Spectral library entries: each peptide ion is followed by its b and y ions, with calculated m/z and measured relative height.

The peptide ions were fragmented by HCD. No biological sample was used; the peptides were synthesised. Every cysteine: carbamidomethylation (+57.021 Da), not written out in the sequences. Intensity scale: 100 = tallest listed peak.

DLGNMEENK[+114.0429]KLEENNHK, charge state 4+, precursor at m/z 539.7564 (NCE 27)
147.113 6 y1
229.118 19 b2
400.183 2 b4
512.258 3 y4
586.281 19 y13(3+)
624.295 16 y14(3+)
624.951 4 b15(3+)
637.296 8 b10(2+)
641.300 7 y5
643.302 100 y15(3+)
680.997 7 y16(3+)
684.355 7 y10(2+)
748.876 12 y11(2+)
770.343 10 y6
813.398 21 y12(2+)
878.918 17 y13(2+)
879.902 4 b14(2+)
883.427 3 y7

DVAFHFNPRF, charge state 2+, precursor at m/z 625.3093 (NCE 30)
215.103 35 b2
286.140 63 b3
409.209 94 y6(2+)
419.240 20 y3
433.208 16 b4
482.743 57 y7(2+)
518.262 100 y8(2+)
533.283 25 y4
542.770 14 b9(2+)
567.796 30 y9(2+)
570.267 23 b5
680.352 96 y5
817.410 80 y6
964.479 29 y7
1035.516 26 y8

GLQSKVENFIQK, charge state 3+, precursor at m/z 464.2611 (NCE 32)
147.113 77 y1
171.113 88 b2
275.171 91 y2
299.171 11 b3
386.203 5 b4
388.255 52 y3
503.290 38 y8(2+)
535.324 39 y4
546.806 50 y9(2+)
610.835 23 y10(2+)
613.367 5 b6
649.367 52 y5
778.409 100 y6
877.478 96 y7
1005.573 21 y8
1092.605 7 y9

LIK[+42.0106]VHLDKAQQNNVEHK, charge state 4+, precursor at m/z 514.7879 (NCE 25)
147.113 4 y1
227.175 7 b2
284.172 3 y2
397.281 2 b3
512.283 2 y4
515.623 3 b13(3+)
520.934 1 y13(3+)
553.957 6 y14(3+)
610.659 100 y15(3+)
637.346 3 b16(3+)
648.353 44 y16(3+)
655.826 1 y11(2+)
712.368 1 y12(2+)
772.931 1 b13(2+)
780.898 3 y13(2+)
830.432 3 y14(2+)

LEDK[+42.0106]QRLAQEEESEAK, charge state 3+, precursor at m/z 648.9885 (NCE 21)
147.113 2 y1
218.150 6 y2
243.134 23 b2
358.161 3 b3
406.717 5 b6(2+)
434.225 3 y4
463.259 8 b7(2+)
475.209 4 y8(2+)
498.777 14 b8(2+)
510.728 2 y9(2+)
528.266 3 b4
562.807 9 b9(2+)
563.267 3 y5
627.328 7 b10(2+)
645.320 11 y11(2+)
656.325 2 b5
691.849 4 b11(2+)
692.310 6 y6
709.350 15 y12(2+)
756.370 3 b12(2+)
794.402 12 y13(2+)
812.426 1 b6
821.352 10 y7
851.916 100 y14(2+)
864.408 5 b14(2+)
899.926 2 b15(2+)
916.437 27 y15(2+)
925.510 1 b7
949.411 10 y8
996.547 4 b8
1020.448 6 y9

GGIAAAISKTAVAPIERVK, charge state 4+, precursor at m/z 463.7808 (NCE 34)
115.050 6 b2
147.113 6 y1
228.134 18 b3
299.171 7 b4
322.708 1 y5(2+)
370.208 4 b5
371.235 100 y6(2+)
402.282 6 y3
406.753 16 y7(2+)
433.598 1 y12(3+)
441.246 3 b6
456.287 2 y8(2+)
471.293 8 y13(3+)
491.806 1 y9(2+)
494.972 6 y14(3+)
518.651 6 y15(3+)
531.325 29 y4
536.314 1 b17(3+)
542.330 13 y10(2+)
554.330 4 b7
606.377 5 y11(2+)
644.409 26 y5
649.893 16 y12(2+)
706.435 12 y13(2+)
741.462 97 y6
741.954 18 y14(2+)
769.457 1 b9
777.472 7 y15(2+)
812.499 20 y7
812.991 2 y16(2+)
911.567 7 y8
941.541 2 b11
982.604 4 y9
1083.652 7 y10

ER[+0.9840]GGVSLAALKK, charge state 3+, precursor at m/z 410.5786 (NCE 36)
147.113 32 y1
194.650 1 y3(2+)
230.168 9 y4(2+)
265.687 12 y5(2+)
275.208 87 y2
287.135 9 b2
322.229 6 y6(2+)
344.156 3 b3
365.745 20 y7(2+)
388.292 40 y3
401.178 5 b4
415.279 4 y8(2+)
443.790 3 y9(2+)
459.329 61 y4
472.300 5 y10(2+)
500.246 3 b5
530.366 100 y5
587.278 1 b6
643.450 20 y6
730.482 43 y7
829.551 2 y8

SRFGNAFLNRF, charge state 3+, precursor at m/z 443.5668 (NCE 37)
166.086 7 y1
244.140 8 b2
317.159 2 b6(2+)
322.187 6 y2
391.209 3 b3
436.230 54 y3
448.230 9 b4
549.314 100 y4
562.273 47 b5
633.310 31 b6
696.383 17 y5
767.420 2 y6
780.379 4 b7

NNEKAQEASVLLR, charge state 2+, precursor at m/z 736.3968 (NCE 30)
175.119 28 y1
229.093 10 b2
288.203 12 y2
358.136 11 b3
401.287 19 y3
486.231 14 b4
500.355 8 y4
557.268 9 b5
587.388 25 y5
658.425 44 y6
685.326 6 b6
787.467 49 y7
814.369 10 b7
885.406 6 b8
915.526 72 y8
972.438 5 b9
986.563 100 y9
1071.506 8 b10
1184.591 5 b11
1297.675 7 b12